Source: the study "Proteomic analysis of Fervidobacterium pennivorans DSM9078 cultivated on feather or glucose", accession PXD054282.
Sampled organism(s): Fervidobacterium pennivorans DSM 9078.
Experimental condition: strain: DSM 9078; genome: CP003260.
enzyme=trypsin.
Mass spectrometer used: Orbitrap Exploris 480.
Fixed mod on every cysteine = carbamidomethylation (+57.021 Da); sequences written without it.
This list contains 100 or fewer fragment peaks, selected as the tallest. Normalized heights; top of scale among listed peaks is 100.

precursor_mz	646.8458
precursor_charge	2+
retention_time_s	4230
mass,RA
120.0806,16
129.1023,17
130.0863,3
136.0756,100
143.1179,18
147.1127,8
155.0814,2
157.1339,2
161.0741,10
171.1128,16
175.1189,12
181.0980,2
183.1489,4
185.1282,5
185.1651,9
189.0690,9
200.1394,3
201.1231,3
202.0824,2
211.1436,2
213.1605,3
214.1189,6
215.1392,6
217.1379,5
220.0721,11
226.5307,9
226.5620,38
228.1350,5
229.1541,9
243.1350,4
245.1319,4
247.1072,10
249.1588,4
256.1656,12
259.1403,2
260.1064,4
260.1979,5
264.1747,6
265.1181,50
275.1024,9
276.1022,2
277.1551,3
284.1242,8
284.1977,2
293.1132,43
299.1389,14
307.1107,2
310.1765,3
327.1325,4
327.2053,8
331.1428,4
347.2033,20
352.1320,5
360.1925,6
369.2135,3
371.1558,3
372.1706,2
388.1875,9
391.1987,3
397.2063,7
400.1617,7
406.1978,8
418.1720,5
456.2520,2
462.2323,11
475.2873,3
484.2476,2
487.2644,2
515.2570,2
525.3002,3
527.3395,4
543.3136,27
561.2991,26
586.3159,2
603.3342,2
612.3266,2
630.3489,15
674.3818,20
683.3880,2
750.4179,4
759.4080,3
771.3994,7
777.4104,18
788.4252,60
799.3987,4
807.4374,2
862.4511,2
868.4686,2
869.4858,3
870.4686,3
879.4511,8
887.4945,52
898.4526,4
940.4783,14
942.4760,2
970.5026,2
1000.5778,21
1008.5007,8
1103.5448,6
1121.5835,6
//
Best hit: EYIVNIVDATR (confidence 99%)
Calculated monoisotopic mass: 1291.6772 Da
Precursor error: -0.1 ppm
Backbone bonds with an ion: 8 of 10
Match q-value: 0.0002
Protein match: MoxR-like ATPase (Ferpe_1027, H9UC92)
Precursor neutral mass: 1291.677 Da
Order not fixed by the main ion series: E1-Y2, A9-T10
Annotated peaks: [(136.0756, "imm(Y)"), (175.1189, "y1"), (185.1651, "int. IV-CO"), (200.1394, "int. NI-CO"), (213.1605, "int. IV"), (214.1189, "int. VN"), (228.1350, "int. NI"), (249.1588, "int. YI-CO"), (259.1403, "y2-NH3"), (265.1181, "a2"), (275.1024, "b2-H2O"), (277.1551, "int. YI"), (293.1132, "b2"), (327.2053, "int. IVN"), (347.2033, "y3"), (388.1875, "b3-H2O"), (406.1978, "b3"), (462.2323, "y4"), (561.2991, "y5"), (674.3818, "y6"), (771.3994, "y7-NH3"), (788.4252, "y7"), (869.4858, "y8-H2O"), (870.4686, "y8-NH3"), (887.4945, "y8"), (1000.5778, "y9")]
Probably co-isolated: GMYYFSPGELK [z=2] - y1 147.1127, b2 189.0690, y2 260.1979, b3 352.1320, y5 543.3136, y6 630.3489, y7 777.4104, y8 940.4783, y9 1103.5448